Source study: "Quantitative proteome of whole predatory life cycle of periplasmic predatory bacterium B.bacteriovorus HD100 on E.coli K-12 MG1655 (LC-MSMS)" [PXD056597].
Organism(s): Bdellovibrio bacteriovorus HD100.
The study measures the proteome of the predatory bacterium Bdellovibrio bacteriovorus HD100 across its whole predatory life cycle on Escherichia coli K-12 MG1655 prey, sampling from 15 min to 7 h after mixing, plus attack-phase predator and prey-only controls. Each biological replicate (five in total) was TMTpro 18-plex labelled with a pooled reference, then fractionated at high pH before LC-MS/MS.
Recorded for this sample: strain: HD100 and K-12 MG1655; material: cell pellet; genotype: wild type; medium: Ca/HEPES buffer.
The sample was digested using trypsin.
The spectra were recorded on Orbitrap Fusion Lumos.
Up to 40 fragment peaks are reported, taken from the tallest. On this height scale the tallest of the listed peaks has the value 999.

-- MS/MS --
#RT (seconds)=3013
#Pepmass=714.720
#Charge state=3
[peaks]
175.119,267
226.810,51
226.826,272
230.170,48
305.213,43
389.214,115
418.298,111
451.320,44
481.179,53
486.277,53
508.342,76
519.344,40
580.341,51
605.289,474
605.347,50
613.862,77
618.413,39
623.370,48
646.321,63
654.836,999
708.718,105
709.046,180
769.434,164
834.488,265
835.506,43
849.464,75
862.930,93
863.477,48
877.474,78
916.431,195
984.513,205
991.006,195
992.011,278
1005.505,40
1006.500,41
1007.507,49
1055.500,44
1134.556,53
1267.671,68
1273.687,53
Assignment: [TMTpro]-LTVTDHVRPVDSEVDR - 99%
Molecular formula: C85[13C]7H153N25[15N]2O31 | Matched intensity: 69% | From protein: Protein-tyrosine phosphatase 2 (Bd1204, Q6MNP0) | Position in protein: 173-188 | Order not fixed by the main ion series: T4-D5, V7-R8, P9-D11, S12-E13, V14-D15
Labelled peaks: y1 = 175.119 | cleaved tag = 305.213 | y3 = 389.214 | b1 = 418.298 | b6++ = 486.277 | b2 = 519.344 | y5 = 605.289 | b8-NH3++ = 605.347 | b8++ = 613.862 | b3 = 618.413 | y11-NH3++ = 646.321 | y11++ = 654.836 | precursor-H2O+++ = 708.718 | precursor-NH3+++ = 709.046 | b11++ = 769.434 | b5 = 834.488 | y15++ = 862.930 | b13++ = 877.474 | y8 = 916.431 | b15++ = 984.513